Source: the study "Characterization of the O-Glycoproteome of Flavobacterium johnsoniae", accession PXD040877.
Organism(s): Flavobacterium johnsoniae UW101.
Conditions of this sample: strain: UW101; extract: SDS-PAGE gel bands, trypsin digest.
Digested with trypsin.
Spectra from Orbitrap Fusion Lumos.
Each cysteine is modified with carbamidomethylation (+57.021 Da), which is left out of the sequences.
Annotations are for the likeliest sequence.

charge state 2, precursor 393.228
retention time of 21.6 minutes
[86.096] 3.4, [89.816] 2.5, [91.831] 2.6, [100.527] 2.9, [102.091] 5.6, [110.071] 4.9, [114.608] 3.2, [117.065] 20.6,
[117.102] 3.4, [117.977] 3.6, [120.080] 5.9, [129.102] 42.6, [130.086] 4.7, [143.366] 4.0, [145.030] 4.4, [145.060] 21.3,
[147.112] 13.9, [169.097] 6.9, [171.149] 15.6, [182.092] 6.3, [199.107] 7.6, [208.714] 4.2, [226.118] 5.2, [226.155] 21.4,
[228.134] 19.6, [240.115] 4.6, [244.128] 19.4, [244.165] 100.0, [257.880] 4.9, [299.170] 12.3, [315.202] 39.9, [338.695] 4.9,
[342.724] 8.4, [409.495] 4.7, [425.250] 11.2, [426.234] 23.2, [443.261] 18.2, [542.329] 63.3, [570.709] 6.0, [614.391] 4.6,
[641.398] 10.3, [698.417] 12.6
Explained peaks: 147.11 (y(1) +K), 244.17 (y(2) +P), 315.20 (y(3) +A), 443.26 (y(4) +Q), 542.33 (y(5) +V), 641.40 (y(6) +V), 698.42 (y(7) +G), 145.06 (b(2) +SG), 244.13 (b(3) +V), 129.10 (y(1)-H2O), 130.09 (y(1)-NH3), 226.16 (y(2)-H2O), 425.25 (y(4)-H2O), 426.23 (y(4)-NH3), 226.12 (b(3)-H2O), 117.07 (a(2)), 169.10 (int(AP)), 228.13 (int(VQ)), 299.17 (int(VQA))
Top candidate: SGVVQAPK (99%)
PTMs: none
Elemental formula: C34H60N10O11
Theoretical neutral mass: 784.4443 Da
Explained intensity: 80%
Bonds covered: 7 of 7
Taxon: Flavobacterium johnsoniae
Stretches of unproven order: none